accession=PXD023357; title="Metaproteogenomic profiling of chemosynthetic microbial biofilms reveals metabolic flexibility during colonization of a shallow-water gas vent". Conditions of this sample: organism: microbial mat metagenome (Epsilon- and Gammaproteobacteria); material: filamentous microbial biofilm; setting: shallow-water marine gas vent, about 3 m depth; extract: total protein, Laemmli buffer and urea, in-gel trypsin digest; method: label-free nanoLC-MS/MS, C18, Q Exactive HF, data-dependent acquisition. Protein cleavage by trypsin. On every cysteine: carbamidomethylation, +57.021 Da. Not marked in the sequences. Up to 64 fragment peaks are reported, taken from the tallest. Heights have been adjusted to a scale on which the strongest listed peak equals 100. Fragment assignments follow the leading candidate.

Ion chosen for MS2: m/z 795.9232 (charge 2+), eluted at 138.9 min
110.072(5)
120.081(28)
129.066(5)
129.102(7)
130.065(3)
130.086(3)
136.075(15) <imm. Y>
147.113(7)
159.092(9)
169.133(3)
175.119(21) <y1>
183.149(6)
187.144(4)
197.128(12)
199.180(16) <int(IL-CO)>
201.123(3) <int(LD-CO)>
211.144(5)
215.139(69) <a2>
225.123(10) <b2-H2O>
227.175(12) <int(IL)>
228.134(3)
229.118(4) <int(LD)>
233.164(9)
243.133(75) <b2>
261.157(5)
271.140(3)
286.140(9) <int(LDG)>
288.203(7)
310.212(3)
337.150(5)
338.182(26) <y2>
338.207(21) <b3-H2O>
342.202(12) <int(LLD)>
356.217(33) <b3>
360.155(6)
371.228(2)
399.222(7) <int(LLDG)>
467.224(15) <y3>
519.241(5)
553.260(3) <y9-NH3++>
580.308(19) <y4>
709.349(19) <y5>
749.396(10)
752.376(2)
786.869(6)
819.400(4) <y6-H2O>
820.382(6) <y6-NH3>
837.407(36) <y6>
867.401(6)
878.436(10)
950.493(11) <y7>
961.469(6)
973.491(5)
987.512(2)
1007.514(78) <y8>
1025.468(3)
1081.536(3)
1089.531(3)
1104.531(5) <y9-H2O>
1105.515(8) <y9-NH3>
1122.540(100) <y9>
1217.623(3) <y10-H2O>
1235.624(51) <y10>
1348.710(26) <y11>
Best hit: EILLDGLQELEYR
Assignment confidence: 0.99
Formula: C71H115N17O24
Calculated mass: 1589.8301 Da
Matched intensity: 78%
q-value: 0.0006
Measured neutral mass: 1589.832 Da